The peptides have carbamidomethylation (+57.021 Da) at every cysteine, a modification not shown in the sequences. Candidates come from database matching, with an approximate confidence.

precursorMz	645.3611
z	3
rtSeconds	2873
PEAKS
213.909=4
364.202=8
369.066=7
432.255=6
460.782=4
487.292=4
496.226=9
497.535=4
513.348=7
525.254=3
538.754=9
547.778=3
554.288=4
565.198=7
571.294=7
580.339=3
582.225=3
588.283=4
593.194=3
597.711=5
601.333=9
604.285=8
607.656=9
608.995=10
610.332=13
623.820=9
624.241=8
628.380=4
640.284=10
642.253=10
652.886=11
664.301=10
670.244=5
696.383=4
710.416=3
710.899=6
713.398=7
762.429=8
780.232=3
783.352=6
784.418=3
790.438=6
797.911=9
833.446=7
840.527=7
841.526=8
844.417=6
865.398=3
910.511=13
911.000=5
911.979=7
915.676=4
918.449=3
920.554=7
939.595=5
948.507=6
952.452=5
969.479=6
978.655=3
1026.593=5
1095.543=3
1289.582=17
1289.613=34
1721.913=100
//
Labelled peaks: 513.348: y4 | 628.380: y5 | 840.527: y7 | 939.595: y8 | 652.886: y11 2+ | 1721.913: y16 | 911.000: y17 2+ | 547.778: b11 2+ | 710.416: y6-NH3
Proposed peptide: LVSGGTDN(+0.98)HIVLVDLRPK 75% / something unlisted 25%
Measured neutral mass: 1933.061 Da

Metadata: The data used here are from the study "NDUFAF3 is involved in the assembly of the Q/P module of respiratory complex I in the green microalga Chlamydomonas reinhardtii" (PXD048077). Source species: Chlamydomonas reinhardtii. Conditions of this sample: material: purified mitochondria; extract: immunoprecipitation eluate. Protease for the digest: trypsin. What were the spectra measured on? Q Exactive.